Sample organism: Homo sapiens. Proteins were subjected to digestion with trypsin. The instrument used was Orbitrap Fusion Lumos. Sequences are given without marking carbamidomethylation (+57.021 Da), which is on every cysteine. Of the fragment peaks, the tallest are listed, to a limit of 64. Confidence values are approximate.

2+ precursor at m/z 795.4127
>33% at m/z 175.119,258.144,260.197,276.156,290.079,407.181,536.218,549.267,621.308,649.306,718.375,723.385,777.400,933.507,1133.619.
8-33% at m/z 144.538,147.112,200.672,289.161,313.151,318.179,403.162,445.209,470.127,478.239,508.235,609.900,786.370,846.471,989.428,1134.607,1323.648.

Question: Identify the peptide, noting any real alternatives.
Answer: GSPSQSLSKPITMEK
How sure: 0.99

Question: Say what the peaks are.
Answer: y1 147.112 | y2-H2O 258.144 | y2 276.156 | PSQ internal 313.151 | y4 508.235 | y6 718.375 | y13^2 723.385 | y7 846.471 | y8 933.507 | y10 1133.619

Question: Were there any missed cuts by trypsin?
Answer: No missed sites.

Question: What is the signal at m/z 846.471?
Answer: The peak at m/z 846.471 comes from y7, that is, the last 7 residues (KPITMEK), charge 1+.

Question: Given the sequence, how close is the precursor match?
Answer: The computed m/z is 795.4138; the error is therefore -1.4 ppm.

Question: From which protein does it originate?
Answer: Neuron navigator 3 (NAV3, Q8IVL0), residues 559 to 573.